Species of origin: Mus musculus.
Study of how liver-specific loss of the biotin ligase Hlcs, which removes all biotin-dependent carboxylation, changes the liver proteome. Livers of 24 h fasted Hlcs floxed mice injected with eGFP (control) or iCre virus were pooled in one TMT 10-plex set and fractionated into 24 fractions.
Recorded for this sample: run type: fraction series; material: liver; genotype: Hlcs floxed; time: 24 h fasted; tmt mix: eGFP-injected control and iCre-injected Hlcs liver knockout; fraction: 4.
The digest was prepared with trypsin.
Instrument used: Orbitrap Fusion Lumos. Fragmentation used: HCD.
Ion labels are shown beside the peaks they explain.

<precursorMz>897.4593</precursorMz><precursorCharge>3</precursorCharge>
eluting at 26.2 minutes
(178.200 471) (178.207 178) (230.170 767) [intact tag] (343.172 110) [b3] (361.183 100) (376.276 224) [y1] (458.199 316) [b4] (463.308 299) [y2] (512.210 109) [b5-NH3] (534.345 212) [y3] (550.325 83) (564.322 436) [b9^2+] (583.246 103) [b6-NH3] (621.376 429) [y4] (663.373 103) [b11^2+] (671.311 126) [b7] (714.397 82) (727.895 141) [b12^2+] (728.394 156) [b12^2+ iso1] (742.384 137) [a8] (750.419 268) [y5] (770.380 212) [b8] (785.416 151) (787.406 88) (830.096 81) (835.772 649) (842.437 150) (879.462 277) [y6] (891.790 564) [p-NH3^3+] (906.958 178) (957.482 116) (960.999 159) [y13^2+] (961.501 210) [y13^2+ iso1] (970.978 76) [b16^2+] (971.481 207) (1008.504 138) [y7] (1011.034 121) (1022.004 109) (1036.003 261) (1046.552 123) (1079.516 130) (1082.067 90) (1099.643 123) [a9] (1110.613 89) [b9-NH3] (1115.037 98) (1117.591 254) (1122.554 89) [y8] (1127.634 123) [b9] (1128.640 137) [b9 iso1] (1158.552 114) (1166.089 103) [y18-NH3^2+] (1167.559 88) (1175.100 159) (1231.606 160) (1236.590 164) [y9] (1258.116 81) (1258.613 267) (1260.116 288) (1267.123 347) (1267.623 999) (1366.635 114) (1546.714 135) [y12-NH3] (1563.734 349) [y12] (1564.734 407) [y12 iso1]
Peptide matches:
1. ADRDAAAVK[+229.1629]PTENNEEESASK[+229.1629]: high
Modified residues: a TMT 6/10/11-plex tag on K9 and a TMT 6/10/11-plex tag on K21
Theoretical neutral mass: 2689.3561 Da
Matched intensity: 54%
Bonds covered: 15 of 20
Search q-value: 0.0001
Source protein: Eukaryotic translation initiation factor 5B (Eif5b, Q05D44)
Location: 74-94